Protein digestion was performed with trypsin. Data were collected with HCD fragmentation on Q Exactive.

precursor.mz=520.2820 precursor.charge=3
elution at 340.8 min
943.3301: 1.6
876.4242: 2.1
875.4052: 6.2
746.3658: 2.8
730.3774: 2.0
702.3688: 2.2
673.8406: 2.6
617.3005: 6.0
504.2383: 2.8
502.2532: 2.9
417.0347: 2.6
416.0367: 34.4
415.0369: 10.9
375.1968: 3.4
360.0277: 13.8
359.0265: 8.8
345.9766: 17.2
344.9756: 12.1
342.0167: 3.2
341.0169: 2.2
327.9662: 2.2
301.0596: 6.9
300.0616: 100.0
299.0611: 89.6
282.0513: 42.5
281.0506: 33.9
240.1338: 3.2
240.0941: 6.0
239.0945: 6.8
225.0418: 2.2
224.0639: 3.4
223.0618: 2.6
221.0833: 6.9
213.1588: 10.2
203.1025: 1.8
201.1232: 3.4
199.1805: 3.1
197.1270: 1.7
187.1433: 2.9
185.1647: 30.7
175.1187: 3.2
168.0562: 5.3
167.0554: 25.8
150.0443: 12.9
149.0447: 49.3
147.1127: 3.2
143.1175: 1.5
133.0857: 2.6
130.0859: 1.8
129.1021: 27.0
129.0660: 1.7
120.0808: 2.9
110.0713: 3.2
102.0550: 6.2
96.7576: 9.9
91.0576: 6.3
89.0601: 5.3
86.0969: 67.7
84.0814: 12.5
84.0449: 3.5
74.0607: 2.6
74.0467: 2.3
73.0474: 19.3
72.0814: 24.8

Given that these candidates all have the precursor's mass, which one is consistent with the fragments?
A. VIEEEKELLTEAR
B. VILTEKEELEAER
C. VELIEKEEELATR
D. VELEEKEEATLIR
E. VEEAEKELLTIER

Final answer: B, VILTEKEELEAER. Looking at matched b and y ions, we get 5 for A, 10 for B, 2 for C, 2 for D and 2 for E.

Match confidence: 0.99
Marked peaks:
y(1)	175.1187
y(3)	375.1968
y(4)	504.2383
y(6)	746.3658
y(7)	875.4052
y(8)(2+)	502.2532
y(10)(2+)	617.3005
y(11)(2+)	673.8406
y(12)(2+)	730.3774
b(2)	213.1588
a(2)	185.1647
immonium V	72.0814
immonium T	74.0607
immonium E-H2O	84.0449
immonium K-NH3	84.0814
immonium L/I	86.0969
immonium E	102.0550